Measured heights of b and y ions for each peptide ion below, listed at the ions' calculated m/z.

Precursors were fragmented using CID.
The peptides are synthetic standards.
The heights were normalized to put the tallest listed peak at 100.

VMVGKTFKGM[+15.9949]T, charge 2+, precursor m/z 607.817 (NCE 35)
231.116	20	b2
267.101	1	y2
324.122	3	y3
330.185	6	b3
387.206	4	b4
414.718	3	y7++
443.229	9	y8++
452.217	9	y4
474.770	2	b9++
492.763	100	y9++
515.301	8	b5
548.288	14	b10++
558.283	32	y10++
599.286	23	y5
616.349	6	b6
700.333	43	y6
763.417	9	b7
828.428	10	y7
885.450	49	y8
891.512	16	b8
948.534	4	b9
984.518	39	y9

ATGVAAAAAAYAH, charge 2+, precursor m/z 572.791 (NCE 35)
173.092	2	b2
227.114	6	y2
230.114	2	b3
302.148	3	y6++
329.182	22	b4
337.666	1	y7++
373.185	3	y8++
390.177	46	y3
400.219	21	b5
408.704	3	y9++
458.238	2	y10++
461.214	47	y4
471.256	21	b6
486.749	6	y11++
532.251	56	y5
537.272	5	y12++
542.293	36	b7
603.289	62	y6
613.330	33	b8
674.326	56	y7
684.367	34	b9
745.363	62	y8
755.405	37	b10
816.400	100	y9
915.468	4	y10
918.468	6	b11
972.490	15	y11
989.505	8	b12

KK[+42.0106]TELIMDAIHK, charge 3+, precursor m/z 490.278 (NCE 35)
147.113	3	y1
199.132	2	y3++
200.631	2	b3++
234.650	2	y4++
284.172	5	y2
292.164	2	y5++
299.208	4	b2
321.695	11	b5++
357.684	31	y6++
378.237	8	b6++
397.256	9	y3
400.255	1	b3
414.226	14	y7++
443.757	6	b7++
468.293	16	y4
470.768	7	y8++
501.270	2	b8++
529.298	5	b4
536.789	3	b9++
583.320	46	y5
585.813	5	y10++
593.331	5	b10++
642.382	100	b5
661.860	19	b11++
670.866	13	y11++
714.360	75	y6
755.466	37	b6
827.444	6	y7
1001.534	1	b8
1072.571	1	b9
1185.655	2	b10

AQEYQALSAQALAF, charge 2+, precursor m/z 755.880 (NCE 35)
237.123	3	y2
329.146	2	b3
350.207	2	y3
421.245	5	y4
492.209	6	b4
549.303	10	y5
620.340	31	y6
691.305	15	b6
707.372	80	y7
804.389	100	b7
820.456	12	y8
891.493	30	y9
962.458	10	b9
1019.552	6	y10
1090.516	10	b10
1161.553	9	b11
1182.615	2	y11
1274.638	15	b12
1311.658	1	y12

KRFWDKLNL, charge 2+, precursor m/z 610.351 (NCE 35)
246.145	9	y2
285.203	4	b2
359.229	4	y3
431.240	7	b6++
432.272	3	b3
487.324	66	y4
544.804	100	b8++
546.303	13	y8++
602.351	92	y5
618.351	4	b4
733.378	49	b5
788.430	1	y6
861.473	23	b6
935.499	5	y7
974.557	23	b7

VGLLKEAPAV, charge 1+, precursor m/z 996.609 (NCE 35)
357.213	1	y4
383.265	4	b4
511.360	5	b5
614.351	6	y6
640.403	17	b6
711.440	100	b7
727.435	3	y7
808.493	4	b8
879.530	14	b9
897.540	2	y9

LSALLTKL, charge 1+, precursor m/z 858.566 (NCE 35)
260.197	6	y2
272.160	19	b3
361.245	43	y3
385.245	53	b4
474.329	33	y4
498.329	57	b5
587.413	20	y5
599.376	67	b6
658.450	23	y6
727.471	100	b7
745.482	29	y7

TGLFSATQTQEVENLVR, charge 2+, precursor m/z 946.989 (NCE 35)
274.187	8	y2
387.271	14	y3
419.229	6	b4
501.314	43	y4
506.261	9	b5
577.298	19	b6
608.320	3	y10++
630.357	80	y5
658.844	4	y11++
678.346	9	b7
694.362	3	y12++
729.425	47	y6
737.878	11	y13++
806.404	25	b8
811.413	82	y14++
858.468	57	y7
867.955	43	y15++
907.452	35	b9
986.527	54	y8
1035.510	14	b10
1087.574	100	y9
1164.553	23	b11
1215.633	63	y10
1263.622	37	b12
1316.680	89	y11
1387.718	33	y12
1392.664	18	b13
1474.750	35	y13
1506.707	9	b14
1619.791	13	b15
1621.818	6	y14
1718.859	19	b16

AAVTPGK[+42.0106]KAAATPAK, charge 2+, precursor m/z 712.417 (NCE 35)
242.150	4	b3
315.203	24	y3
343.198	11	b4
398.240	2	b8++
416.250	7	y4
464.285	1	y9++
469.277	2	b10++
487.287	3	y5
492.795	5	y10++
541.322	100	y11++
558.325	5	y6
591.846	53	y12++
603.846	2	b13++
629.362	11	y7
639.364	2	b14++
641.380	15	y13++
667.377	6	b7
676.898	3	y14++
757.457	8	y8
795.472	1	b8
866.509	3	b9
927.562	2	y9
937.547	6	b10
984.584	7	y10
1008.584	6	b11
1081.636	76	y11
1109.631	21	b12
1182.684	12	y12
1277.721	3	b14

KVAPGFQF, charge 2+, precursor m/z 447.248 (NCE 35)
166.086	19	y1
228.171	2	b2
294.145	5	y2
299.208	67	b3
300.679	20	b6++
364.708	14	b7++
441.213	23	y3
595.287	100	y5
600.350	9	b6
666.325	4	y6
728.409	32	b7

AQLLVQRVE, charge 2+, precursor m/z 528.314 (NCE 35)
200.103	38	b2
247.129	14	y2
313.187	57	b3
315.682	1	y5++
403.230	44	y3
405.253	54	b7++
426.271	45	b4
428.766	13	y7++
454.787	86	b8++
492.795	3	y8++
531.289	13	y4
630.357	100	y5
653.398	25	b6
743.441	80	y6
809.499	37	b7
856.525	87	y7
908.568	37	b8

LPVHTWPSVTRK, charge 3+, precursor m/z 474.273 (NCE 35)
202.634	1	y3++
211.144	6	b2
252.169	2	y4++
303.214	2	y2
310.213	2	b3
344.211	61	y6++
367.703	21	b6++
404.262	27	y3
416.229	7	b7++
437.251	100	y7++
447.271	6	b4
459.745	10	b8++
487.775	8	y8++
503.330	16	y4
509.279	2	b9++
548.319	6	b5
556.304	31	y9++
559.803	5	b10++
590.362	26	y5
605.838	40	y10++
637.854	6	b11++
654.365	78	y11++
687.415	34	y6
734.398	20	b6
873.494	2	y7
918.483	1	b8
974.542	1	y8

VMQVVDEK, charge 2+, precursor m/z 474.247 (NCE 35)
231.116	25	b2
276.155	15	y2
359.175	28	b3
391.182	14	y3
424.713	8	y7++
458.243	11	b4
490.251	18	y4
557.312	9	b5
589.319	34	y5
672.339	13	b6
717.378	100	y6
801.381	2	b7
848.418	8	y7